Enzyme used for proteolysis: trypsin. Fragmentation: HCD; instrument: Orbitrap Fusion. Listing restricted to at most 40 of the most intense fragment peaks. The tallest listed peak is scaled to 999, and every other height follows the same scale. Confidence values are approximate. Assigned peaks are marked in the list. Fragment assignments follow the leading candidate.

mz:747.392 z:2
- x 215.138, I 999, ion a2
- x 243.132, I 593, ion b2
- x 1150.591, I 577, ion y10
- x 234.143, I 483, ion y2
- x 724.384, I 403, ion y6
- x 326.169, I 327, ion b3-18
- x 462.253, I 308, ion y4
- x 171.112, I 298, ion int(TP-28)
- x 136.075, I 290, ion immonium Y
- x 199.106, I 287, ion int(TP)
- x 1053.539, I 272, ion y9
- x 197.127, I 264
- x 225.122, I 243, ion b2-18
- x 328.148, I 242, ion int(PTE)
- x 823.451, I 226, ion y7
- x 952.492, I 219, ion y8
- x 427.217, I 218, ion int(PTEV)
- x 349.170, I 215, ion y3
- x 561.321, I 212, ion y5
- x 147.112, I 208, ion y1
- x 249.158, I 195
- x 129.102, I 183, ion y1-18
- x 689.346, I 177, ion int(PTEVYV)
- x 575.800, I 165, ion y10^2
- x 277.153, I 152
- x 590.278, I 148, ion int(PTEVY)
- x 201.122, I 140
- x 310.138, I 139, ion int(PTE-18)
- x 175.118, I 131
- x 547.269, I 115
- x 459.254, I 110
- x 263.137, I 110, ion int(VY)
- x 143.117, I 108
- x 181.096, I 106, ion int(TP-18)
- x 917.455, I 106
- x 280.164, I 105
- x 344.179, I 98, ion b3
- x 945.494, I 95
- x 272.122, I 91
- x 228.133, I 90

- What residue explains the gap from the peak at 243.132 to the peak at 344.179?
  Peak-to-peak difference 101.047; matches threonine (T), residue mass 101.048.

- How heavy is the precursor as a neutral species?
  1492.769 Da, where the mass equals 2 times (m/z − 1.00728).

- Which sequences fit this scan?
  ELTPTEVYVLDSK
Assignment confidence: 99%
Not ruled out: nothing close

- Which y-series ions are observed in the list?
  y1, y2, y3, y4, y5, y6, y7, y8, y9 and y10.

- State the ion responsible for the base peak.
  m/z 215.138 is labelled a2, which refers to the first 2 residues (EL), charge 1+, minus CO.

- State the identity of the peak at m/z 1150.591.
  The peak at m/z 1150.591 belongs to y10, i.e. the last 10 residues (PTEVYVLDSK), charge 1+.

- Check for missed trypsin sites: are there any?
  No.